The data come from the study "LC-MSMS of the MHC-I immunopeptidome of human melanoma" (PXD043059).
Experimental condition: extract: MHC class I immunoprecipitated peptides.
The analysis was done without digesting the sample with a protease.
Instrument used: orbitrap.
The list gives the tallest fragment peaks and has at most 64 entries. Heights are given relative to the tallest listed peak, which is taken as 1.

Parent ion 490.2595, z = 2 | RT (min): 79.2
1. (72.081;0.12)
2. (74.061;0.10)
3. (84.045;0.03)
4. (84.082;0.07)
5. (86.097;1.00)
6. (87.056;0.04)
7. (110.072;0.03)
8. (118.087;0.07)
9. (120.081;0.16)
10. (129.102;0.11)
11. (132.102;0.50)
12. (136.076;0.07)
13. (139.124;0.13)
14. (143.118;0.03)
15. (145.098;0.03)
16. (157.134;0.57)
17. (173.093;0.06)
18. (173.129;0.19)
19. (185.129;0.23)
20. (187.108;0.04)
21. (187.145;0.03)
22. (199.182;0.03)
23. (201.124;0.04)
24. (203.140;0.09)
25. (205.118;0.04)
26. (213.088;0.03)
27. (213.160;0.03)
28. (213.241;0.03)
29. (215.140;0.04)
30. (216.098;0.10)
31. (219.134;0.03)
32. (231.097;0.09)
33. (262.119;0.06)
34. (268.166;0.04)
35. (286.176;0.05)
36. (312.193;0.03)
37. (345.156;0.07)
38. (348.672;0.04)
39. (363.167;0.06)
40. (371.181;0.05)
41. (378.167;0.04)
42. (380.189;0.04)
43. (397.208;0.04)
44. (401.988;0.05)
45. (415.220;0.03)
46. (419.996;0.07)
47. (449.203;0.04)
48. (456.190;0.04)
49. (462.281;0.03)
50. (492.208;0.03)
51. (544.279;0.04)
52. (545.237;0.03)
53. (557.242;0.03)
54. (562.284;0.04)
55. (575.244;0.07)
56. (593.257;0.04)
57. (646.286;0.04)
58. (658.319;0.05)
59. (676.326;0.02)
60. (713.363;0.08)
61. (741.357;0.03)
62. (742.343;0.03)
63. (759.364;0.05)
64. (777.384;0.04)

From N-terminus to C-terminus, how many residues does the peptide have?
Residue count: 9.

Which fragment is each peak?
- T immonium, 74.061
- E-18 immonium, 84.045
- L/I immonium, 86.097
- N immonium, 87.056
- F immonium, 120.081
- y_1, 132.102
- TA-28 internal, 145.098
- a_2, 157.134
- TA internal, 173.093
- b_2, 185.129
- LT-28 internal, 187.145
- y_2, 203.140
- TE-18 internal, 213.088
- LT internal, 215.140
- NT internal, 216.098
- TE internal, 231.097
- FN internal, 262.119
- b_3-18, 268.166
- b_3, 286.176
- FNT-18 internal, 345.156
- FNT internal, 363.167
- TEF internal, 378.167
- b_4-18, 397.208
- b_4, 415.220
- TEFN internal, 492.208
- b_5-18, 544.279
- b_5, 562.284
- b_6-18, 658.319
- b_6, 676.326
- b_7-18, 759.364
- b_7, 777.384

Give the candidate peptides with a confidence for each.
ALTEFNTAI
Confidence: 99%

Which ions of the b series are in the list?
b2, b3, b4, b5, b6 and b7.